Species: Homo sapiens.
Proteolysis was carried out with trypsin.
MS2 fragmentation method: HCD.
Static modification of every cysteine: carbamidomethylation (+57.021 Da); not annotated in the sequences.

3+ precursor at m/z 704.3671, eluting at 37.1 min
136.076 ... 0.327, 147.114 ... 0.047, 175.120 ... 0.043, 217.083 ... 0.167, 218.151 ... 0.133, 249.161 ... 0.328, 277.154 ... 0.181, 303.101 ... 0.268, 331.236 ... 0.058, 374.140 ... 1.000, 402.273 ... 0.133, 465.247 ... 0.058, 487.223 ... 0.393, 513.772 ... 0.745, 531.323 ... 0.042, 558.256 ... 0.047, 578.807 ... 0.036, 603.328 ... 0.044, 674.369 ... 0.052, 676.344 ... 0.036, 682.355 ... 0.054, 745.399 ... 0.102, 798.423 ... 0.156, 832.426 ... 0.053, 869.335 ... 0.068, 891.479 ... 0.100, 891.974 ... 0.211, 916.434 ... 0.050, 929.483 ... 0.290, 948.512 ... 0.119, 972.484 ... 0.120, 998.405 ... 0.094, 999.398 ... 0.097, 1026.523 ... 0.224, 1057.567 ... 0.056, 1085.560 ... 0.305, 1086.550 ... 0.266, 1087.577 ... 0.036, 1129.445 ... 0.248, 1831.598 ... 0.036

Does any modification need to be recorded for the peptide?
No, nothing to report.

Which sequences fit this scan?
- SEISVGDRQLPPSAATVNNR (near certain, 99%)

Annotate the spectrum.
{"513.77": "y(10)++", "1085.56": "b(10)+", "929.48": "y(9)+", "1026.52": "y(10)+", "891.97": "y(17)++ M+1", "217.08": "b(2)+", "798.42": "y(15)++", "972.48": "b(9)+", "745.40": "y(7)+", "891.48": "y(17)++", "465.25": "y(9)++", "1057.57": "a(10)+", "832.43": "y(8)+", "674.37": "y(6)+", "603.33": "y(5)+", "175.12": "y(1)+"}

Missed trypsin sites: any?
1 skipped, after R8.

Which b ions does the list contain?
b2, b9 and b10.

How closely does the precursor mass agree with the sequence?
The computed m/z is 704.3662; the error is therefore +1.3 ppm.

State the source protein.
Spermatogenesis-associated protein 20 (SPATA20, Q8TB22), residues 227 to 246.